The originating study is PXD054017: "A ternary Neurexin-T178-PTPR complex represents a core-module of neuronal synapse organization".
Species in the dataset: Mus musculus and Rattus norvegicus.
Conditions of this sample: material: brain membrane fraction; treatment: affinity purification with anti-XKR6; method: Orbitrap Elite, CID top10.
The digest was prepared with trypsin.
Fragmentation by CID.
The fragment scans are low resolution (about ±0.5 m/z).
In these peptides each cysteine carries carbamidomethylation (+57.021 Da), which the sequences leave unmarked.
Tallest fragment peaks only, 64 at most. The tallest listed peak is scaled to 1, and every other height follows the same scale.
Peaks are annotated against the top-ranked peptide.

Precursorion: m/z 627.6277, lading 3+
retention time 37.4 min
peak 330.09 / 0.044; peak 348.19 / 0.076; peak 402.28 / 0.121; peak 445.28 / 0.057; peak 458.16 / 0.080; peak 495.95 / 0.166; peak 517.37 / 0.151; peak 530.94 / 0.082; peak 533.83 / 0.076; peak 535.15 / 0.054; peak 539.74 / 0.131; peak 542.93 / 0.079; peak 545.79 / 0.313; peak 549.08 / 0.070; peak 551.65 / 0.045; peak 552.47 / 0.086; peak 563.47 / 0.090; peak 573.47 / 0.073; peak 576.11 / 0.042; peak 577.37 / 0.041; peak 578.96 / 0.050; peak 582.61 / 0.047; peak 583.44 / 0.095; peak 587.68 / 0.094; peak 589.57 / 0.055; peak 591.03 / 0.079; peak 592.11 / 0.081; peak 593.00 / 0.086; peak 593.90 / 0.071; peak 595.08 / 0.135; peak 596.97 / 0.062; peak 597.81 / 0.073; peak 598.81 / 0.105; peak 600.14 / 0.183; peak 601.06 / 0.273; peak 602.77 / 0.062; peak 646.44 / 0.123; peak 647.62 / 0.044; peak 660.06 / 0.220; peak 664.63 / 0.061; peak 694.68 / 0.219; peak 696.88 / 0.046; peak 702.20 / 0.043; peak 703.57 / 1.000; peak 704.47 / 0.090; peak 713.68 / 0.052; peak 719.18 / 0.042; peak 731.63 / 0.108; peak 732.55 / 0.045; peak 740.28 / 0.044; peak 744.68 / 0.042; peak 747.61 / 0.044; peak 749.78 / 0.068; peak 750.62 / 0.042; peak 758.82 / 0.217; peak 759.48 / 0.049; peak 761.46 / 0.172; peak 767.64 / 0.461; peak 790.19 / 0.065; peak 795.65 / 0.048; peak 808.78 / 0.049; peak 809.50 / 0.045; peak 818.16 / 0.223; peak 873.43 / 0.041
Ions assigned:
348.19 b3+
402.28 y3+
495.95 y8++
517.37 y4+
545.79 y14+++
646.44 y5+
647.62 y5+ iso1
660.06 y11++
703.57 y12++
731.63 b13-H2O++
761.46 y6+
767.64 y13++
818.16 y14++
873.43 b8-H2O+
Match: [Formyl]-SMTQSNTLTKDEDVQR, probability 50%; S[Formyl]MTQSNTLTKDEDVQR, probability 35%
Species: Mus musculus | Neutral mass: 1879.861 Da